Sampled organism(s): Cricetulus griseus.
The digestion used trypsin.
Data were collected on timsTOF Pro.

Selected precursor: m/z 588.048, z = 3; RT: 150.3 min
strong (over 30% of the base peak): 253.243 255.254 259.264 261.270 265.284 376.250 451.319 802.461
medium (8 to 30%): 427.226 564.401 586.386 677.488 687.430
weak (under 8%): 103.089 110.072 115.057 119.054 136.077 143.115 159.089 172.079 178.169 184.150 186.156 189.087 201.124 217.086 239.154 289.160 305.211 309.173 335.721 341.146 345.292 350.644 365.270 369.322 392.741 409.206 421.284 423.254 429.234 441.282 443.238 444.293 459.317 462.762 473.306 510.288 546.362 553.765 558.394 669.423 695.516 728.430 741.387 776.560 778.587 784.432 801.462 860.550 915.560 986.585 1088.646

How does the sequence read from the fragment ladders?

A precursor at m/z 588.048 with charge 3+ means a neutral mass of 1761.122 Da.

y ions: C-terminus first, starting mass water plus a proton (19.018):
y1 451.319: +432.301 = K(+304.21)
y2 564.401: +113.082 = L/I
y3 677.488: +113.087 = L/I
y4 776.560: +99.072 = V
Going from the last y ion to the whole peptide (MH+): 985.57 = residues left unassigned

b series, read from the N-terminus, starting from a proton (1.007):
b1 376.250: +375.243 = A with the terminal +304.21
b2 473.306: +97.056 = P
b3 586.386: +113.080 = L/I
b4 687.430: +101.044 = T
b5 802.461: +115.031 = D
b6 915.560: +113.099 = L/I
b7 986.585: +71.025 = A

Spectrum assigned to (tmtpro)-APITDIAVIIK(tmtpro) (calc. 1761.126 Da). The ladders do not distinguish L from I.

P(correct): 0.99
Fragment assignments: 305.211: intact tag; 376.250: b1; 451.319: y1; 473.306: b2; 558.394: a3; 564.401: y2; 586.386: b3; 669.423: b4-H2O; 677.488: y3; 687.430: b4; 776.560: y4; 802.461: b5; 915.560: b6; 986.585: b7